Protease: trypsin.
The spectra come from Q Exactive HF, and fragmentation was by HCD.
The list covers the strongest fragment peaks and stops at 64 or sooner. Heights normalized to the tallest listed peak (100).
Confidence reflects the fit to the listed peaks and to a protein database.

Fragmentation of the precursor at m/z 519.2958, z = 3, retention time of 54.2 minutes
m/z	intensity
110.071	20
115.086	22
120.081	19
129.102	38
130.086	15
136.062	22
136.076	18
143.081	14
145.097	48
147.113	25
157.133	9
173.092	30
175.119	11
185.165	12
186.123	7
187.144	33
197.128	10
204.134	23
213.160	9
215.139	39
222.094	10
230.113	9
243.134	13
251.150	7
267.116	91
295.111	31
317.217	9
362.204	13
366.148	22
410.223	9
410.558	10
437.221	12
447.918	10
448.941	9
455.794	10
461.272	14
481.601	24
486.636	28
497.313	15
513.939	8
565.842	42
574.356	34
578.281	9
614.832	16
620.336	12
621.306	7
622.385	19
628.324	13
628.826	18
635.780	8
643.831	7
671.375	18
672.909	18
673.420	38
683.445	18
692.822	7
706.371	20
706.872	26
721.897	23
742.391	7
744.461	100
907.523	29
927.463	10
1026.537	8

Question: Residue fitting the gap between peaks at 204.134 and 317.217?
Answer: That is a gap of 113.083, so it matches leucine or isoleucine (L/I) (residue mass 113.084).

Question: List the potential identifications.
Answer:
1. ITIHT[+79.9663]ARPGIVIGK: 99%

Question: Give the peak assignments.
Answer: 147.11 y1+ | 204.13 y2+ | 317.22 y3+ | 683.45 y7+ | 455.79 y9++ | 614.83 y11++ | 410.22 y11+++ | 671.38 y12++ | 447.92 y12+++ | 721.90 y13++ | 481.60 y13+++ | 215.14 b2+ | 437.22 b7++ | 620.34 b11++ | 129.10 y1-H2O+ | 130.09 y1-NH3+ | 186.12 y2-H2O+ | 497.31 y10-H3PO4++ | 565.84 y11-H3PO4++ | 622.39 y12-H3PO4++ | 672.91 y13-H3PO4++ | 197.13 b2-H2O+ | 187.14 a2+ | 486.64 prec-H3PO4+++ | 110.07 imm H | 410.56 y11+++ isotope
Another precursor seems to contribute: MYAVIVTGGK [z=2] - 295.11 b2+ | 362.20 y4+ | 366.15 b3+ | 461.27 y5+ | 574.36 y6+ | 673.42 y7+ | 744.46 y8+ | 907.52 y9+